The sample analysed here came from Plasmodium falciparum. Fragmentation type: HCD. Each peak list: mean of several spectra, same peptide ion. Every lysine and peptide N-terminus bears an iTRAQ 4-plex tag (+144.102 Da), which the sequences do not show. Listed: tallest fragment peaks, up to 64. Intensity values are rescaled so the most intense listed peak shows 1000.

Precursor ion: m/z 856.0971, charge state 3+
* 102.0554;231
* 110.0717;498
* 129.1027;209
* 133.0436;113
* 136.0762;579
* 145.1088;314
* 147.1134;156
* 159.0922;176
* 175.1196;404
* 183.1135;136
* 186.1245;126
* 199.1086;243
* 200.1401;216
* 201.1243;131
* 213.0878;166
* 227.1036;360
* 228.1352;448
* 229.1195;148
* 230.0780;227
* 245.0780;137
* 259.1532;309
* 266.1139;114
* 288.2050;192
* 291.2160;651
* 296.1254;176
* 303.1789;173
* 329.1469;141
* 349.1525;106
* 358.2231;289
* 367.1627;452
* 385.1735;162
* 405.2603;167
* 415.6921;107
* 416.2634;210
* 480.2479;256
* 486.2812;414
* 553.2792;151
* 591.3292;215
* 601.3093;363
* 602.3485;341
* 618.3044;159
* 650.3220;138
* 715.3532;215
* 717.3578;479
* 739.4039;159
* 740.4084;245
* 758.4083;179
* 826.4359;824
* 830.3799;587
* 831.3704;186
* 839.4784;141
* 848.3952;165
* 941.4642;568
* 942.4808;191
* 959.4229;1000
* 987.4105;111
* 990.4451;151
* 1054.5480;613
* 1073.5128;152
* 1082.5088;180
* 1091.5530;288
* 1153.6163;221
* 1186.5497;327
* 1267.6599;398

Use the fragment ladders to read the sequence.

For precursor m/z 856.0971 and charge 3+: neutral mass 2565.269 Da.

We read the y series from the C-terminus, starting from water plus a proton (19.018):
y1 175.1196: +156.1018 = R
y2 303.1789: +128.0593 = Q
y3 416.2634: +113.0845 = L/I
y4 602.3485: +186.0851 = W
y5 739.4039: +137.0554 = H
y6 826.4359: +87.0320 = S
y7 941.4642: +115.0283 = D
y8 1054.5480: +113.0838 = L/I
y9 1153.6163: +99.0683 = V
y10 1267.6599: +114.0436 = N
MH+ exceeds the last y ion by 1298.62, corresponding to an unassigned stretch

The b series goes from the N-terminus, and its starting value is a proton (1.007):
b1 259.1532: +258.1459 = N with the terminal +144.10
b2 358.2231: +99.0699 = V
b3 486.2812: +128.0581 = Q
b4 601.3093: +115.0281 = D
b5 715.3532: +114.0439 = N
b6 830.3799: +115.0267 = D
b7 959.4229: +129.0430 = E
b9 1186.5497: +227.1268 = maybe A + R, or L/I + N, or Q + V; order not shown

Across the two ladders, b 1186.5497 to the complement of y 1267.6599: 113.07 = L/I

Partial sequence: NVQDNDE[gap 227.1268]LNVLDSHWLQR. Each L may be isoleucine.

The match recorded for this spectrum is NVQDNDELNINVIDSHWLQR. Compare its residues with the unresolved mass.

Gap 227.1268 -> LN (227.127)
Calculated mass 2565.269 Da; observed 2565.269 Da.

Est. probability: 99%
Peak labels: E immonium at 102.06, H immonium at 110.07, tag ion at 145.11, W immonium at 159.09, y1 at 175.12, int(VQ-CO) at 200.14, int(ID-CO) at 201.12, int(VQ) at 228.14, int(ID) at 229.12, int(DN) at 230.08, int(DE) at 245.08, b1 at 259.15, y2 at 303.18, b2 at 358.22, y3 at 416.26, b3 at 486.28, b4 at 601.31, y4 at 602.35, b5 at 715.35, y5 at 739.40, y6 at 826.44, b6 at 830.38, b6+i at 831.37, y7 at 941.46, y7+i at 942.48, b7 at 959.42, y8 at 1054.55, y9 at 1153.62, b9 at 1186.55, y10 at 1267.66